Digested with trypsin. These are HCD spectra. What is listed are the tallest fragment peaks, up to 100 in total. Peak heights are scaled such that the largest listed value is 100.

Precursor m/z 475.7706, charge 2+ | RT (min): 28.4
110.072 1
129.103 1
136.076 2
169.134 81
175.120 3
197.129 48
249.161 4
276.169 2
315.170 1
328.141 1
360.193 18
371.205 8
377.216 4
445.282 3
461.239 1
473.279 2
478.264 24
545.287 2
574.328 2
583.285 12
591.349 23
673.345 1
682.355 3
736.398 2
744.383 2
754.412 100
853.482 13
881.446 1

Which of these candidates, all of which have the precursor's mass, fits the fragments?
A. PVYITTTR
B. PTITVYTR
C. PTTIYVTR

The answer is A, PVYITTTR. Matched b and y ions: 11 for A, 3 for B and 3 for C.

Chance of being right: 0.99
What each peak is:
m/z 136.076: Imm-Y
m/z 169.134: a2
m/z 175.120: y1
m/z 197.129: b2
m/z 276.169: y2
m/z 360.193: b3
m/z 377.216: y3
m/z 445.282: a4
m/z 461.239: y4-17
m/z 473.279: b4
m/z 478.264: y4
m/z 574.328: b5
m/z 591.349: y5
m/z 736.398: y6-18
m/z 754.412: y6
m/z 853.482: y7